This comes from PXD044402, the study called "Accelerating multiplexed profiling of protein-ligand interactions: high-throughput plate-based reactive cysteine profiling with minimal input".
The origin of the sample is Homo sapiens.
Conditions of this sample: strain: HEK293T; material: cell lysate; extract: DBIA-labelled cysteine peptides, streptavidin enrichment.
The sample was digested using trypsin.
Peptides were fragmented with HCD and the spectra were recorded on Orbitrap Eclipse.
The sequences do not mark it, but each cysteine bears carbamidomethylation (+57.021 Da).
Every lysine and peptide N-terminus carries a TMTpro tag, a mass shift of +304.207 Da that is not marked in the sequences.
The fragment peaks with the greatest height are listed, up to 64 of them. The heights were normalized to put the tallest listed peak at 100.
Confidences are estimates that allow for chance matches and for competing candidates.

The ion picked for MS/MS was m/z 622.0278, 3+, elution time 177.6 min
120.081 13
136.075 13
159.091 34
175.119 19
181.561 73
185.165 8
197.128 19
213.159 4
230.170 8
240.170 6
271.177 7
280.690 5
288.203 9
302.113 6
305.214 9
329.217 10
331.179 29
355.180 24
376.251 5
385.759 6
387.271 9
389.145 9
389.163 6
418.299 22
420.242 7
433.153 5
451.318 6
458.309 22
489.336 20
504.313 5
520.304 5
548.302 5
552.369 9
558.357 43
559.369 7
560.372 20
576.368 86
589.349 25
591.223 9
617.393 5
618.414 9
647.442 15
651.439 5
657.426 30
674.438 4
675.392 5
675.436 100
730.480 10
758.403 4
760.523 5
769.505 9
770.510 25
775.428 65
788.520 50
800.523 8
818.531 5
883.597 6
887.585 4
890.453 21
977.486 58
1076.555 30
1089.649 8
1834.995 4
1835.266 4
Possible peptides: {"LASVLVSDWMAVIR": 0.99}
PTMs: only the fixed ones
Monoisotopic mass: 1863.0613 Da
Precursor mass error: +0.2 ppm
Explained intensity: 68%
Cleavages seen: 13 of 13
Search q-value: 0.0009
Species: Homo sapiens
Stretches of unproven order: none
What each peak is:
120.081 13 ?
136.075 13 ?
159.091 34 immonium W
175.119 19 y1
181.561 73 ?
185.165 8 internal VL-28
197.128 19 ?
213.159 4 internal VL
230.170 8 ?
240.170 6 ?
271.177 7 y2-17
280.690 5 ?
288.203 9 y2
302.113 6 internal DW
305.214 9 whole tag
329.217 10 ?
331.179 29 ?
355.180 24 ?
376.251 5 ?
385.759 6 ?
387.271 9 y3
389.145 9 internal SDW
389.163 6 internal WMA
418.299 22 b1
420.242 7 ?
433.153 5 internal DWM
451.318 6 ?
458.309 22 y4
489.336 20 b2
504.313 5 ?
520.304 5 ?
548.302 5 ?
552.369 9 ?
558.357 43 b3-18
559.369 7 ?
560.372 20 ?
576.368 86 b3
589.349 25 y5
591.223 9 ?
617.393 5 ?
618.414 9 ?
647.442 15 a4
651.439 5 ?
657.426 30 b4-18
674.438 4 ?
675.392 5 ?
675.436 100 b4
730.480 10 ?
758.403 4 y6-17
760.523 5 a5
769.505 9 ?
770.510 25 b5-18
775.428 65 y6
788.520 50 b5
800.523 8 ?
818.531 5 ?
883.597 6 ?
887.585 4 b6
890.453 21 y7
977.486 58 y8
1076.555 30 y9
1089.649 8 b8
1834.995 4 ?
1835.266 4 ?